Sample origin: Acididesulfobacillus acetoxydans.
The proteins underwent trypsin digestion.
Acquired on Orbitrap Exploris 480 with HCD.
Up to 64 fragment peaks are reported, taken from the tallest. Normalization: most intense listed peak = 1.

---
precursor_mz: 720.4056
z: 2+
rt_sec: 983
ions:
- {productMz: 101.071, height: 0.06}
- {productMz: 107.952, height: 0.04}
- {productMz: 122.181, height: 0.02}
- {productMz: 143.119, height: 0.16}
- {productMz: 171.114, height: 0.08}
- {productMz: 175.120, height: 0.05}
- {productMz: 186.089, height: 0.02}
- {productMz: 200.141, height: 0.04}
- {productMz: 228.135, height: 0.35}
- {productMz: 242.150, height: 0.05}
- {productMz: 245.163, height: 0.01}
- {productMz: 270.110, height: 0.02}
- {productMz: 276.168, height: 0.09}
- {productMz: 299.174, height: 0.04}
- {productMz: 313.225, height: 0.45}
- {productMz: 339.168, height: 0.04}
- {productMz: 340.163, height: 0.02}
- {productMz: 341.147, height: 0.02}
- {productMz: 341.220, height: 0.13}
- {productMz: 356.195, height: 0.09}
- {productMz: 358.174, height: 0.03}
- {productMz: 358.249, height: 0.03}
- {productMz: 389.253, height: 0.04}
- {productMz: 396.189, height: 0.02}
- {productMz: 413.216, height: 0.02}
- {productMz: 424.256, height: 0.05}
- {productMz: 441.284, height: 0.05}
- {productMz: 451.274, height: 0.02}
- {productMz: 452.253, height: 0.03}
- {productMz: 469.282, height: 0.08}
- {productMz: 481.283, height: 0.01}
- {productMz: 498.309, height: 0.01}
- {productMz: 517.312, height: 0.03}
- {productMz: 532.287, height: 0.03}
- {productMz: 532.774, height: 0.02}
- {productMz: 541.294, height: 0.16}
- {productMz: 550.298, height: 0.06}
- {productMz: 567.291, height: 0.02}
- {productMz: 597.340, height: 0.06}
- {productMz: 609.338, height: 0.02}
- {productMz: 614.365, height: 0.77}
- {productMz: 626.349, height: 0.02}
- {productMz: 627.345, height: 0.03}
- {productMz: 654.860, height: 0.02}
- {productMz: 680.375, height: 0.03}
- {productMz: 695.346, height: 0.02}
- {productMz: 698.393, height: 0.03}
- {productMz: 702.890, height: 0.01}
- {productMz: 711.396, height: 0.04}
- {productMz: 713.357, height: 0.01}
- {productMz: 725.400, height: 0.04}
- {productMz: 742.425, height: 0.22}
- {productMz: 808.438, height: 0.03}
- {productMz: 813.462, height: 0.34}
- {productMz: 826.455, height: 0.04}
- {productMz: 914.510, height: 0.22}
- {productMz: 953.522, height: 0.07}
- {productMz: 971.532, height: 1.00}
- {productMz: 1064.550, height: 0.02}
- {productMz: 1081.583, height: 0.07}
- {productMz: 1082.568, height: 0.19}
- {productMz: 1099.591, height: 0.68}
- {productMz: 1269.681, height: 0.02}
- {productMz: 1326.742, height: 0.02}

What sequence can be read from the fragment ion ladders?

The uncharged mass of the precursor at m/z 720.4056 (2+) is 1438.797 Da.

y ladder as read from the C-terminus, with water plus a proton (19.018) as the base:
y1 175.120: +156.102 = R
y2 276.168: +101.048 = T
y3 389.253: +113.085 = L/I
y4 517.312: +128.059 = Q
y5 614.365: +97.053 = P
y6 742.425: +128.060 = Q
y7 813.462: +71.037 = A
y8 914.510: +101.048 = T
y9 971.532: +57.022 = G
y10 1099.591: +128.059 = Q
Going from the last y ion to the whole peptide (MH+): 340.21 = an open gap

b series from the N-terminal end, starting value H+ (1.007):
b2 171.114: +170.107 = possibly A + V, or G + L/I (order not shown)
b3 228.135: +57.021 = G
b4 341.220: +113.085 = L/I
b5 469.282: +128.062 = Q
b7 627.345: +158.063 = possibly A + S, or G + T (order not shown)
b8 698.393: +71.048 = A

Result: [170.107]GLQGTAQPQLTR, incomplete where a mass is shown. Read L as L or I.

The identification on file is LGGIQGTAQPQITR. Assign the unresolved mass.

170.107: LG, 170.106 by calculation
The whole peptide comes to 1438.789 Da, against 1438.797 measured.

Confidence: 99%
Peak annotations: 101.071 is imm Q, 143.119 is a2+, 171.114 is b2+, 175.120 is y1+, 186.089 is QG internal, 200.141 is a3+, 228.135 is b3+, 242.150 is IQ internal, 276.168 is y2+, 299.174 is GIQ internal, 313.225 is a4+, 341.220 is b4+, 356.195 is GGIQ internal, 358.174 is QGTA internal, 389.253 is y3+, 441.284 is a5+, 452.253 is b5-NH3+, 469.282 is b5+, 517.312 is y4+, 541.294 is y10-H2O++, 550.298 is y10++, 597.340 is y5-NH3+, 609.338 is b7-H2O+, 614.365 is y5+, 626.349 is y12-H2O++, 627.345 is b7+, 654.860 is y13-H2O++, 680.375 is b8-H2O+, 698.393 is b8+, 711.396 is precursor-H2O++, 725.400 is y6-NH3+, 742.425 is y6+, 808.438 is b9-H2O+, 813.462 is y7+, 914.510 is y8+, 953.522 is y9-H2O+, 971.532 is y9+, 1081.583 is y10-H2O+, 1082.568 is y10-NH3+, 1099.591 is y10+